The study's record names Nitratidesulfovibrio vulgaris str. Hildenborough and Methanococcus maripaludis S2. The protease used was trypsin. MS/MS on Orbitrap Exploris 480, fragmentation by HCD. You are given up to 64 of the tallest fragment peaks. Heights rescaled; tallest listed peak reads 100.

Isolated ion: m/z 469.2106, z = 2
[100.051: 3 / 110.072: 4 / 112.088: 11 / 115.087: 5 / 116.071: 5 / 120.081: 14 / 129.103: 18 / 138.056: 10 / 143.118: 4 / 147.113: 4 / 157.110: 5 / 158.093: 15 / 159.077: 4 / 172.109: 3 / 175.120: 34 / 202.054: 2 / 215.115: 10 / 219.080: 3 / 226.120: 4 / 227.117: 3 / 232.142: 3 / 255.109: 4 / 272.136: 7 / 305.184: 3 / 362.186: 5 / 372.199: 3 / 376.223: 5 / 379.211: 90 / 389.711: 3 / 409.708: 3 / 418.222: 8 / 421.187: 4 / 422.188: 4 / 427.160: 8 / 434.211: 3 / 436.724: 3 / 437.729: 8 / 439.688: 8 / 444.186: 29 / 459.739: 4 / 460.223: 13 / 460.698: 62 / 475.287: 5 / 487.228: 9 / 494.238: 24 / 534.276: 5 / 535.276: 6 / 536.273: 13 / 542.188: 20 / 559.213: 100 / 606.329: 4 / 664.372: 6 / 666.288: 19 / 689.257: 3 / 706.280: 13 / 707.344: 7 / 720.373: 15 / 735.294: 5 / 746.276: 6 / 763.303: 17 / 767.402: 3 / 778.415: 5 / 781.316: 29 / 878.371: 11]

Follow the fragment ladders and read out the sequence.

Since the precursor at m/z 469.2106 has charge 2+, its neutral mass is 936.407 Da.

y series, read from the C-terminus, beginning at water plus a proton (19.018):
y1 175.120: +156.102 = R
y2 232.142: +57.022 = G
y3 379.211: +147.069 = F
y4 494.238: +115.027 = D
y6 666.288: +172.050 = a gap that fits D + G (order open)
y7 781.316: +115.028 = D
Spacing between the final y ion and MH+: 156.10 = R

b ladder (N-terminus first), start = proton (1.007):
b2 272.136: +271.129 = a gap that fits D + R (order open)
b4 444.186: +172.050 = a gap that fits D + G (order open)
b5 559.213: +115.027 = D
b6 706.280: +147.067 = F
b7 763.303: +57.023 = G
What is left from the last b ion to MH+ less water: 156.10 = R

From these steps alone: RD[gap 172.050]DFGR.

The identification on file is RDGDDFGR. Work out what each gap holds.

GD accounts for the 172.050 gap (calc. 172.048).
Calculated mass 936.405 Da; observed 936.407 Da.

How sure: secure, 99%
Identified fragments: b5 (559.213); y3 (379.211); precursor-17^2 (460.698); y1 (175.120); y7 (781.316); b4 (444.186); y4 (494.238); b5-17 (542.188); y6 (666.288); b7 (763.303); y1-17 (158.093); immonium F (120.081); b6 (706.280); immonium R-17 (112.088); y2-17 (215.115); b4-17 (427.160); b2 (272.136); b7-17 (746.276); y1-18 (157.110); y3-17 (362.186); b2-17 (255.109); y2 (232.142); b6-17 (689.257)
Looks chimeric with: AM(ox)NMVASAK [z=2] - y1 (147.113); b2 (219.080); y3 (305.184); y4 (376.223); y5 (475.287); y6 (606.329); y7 (720.373)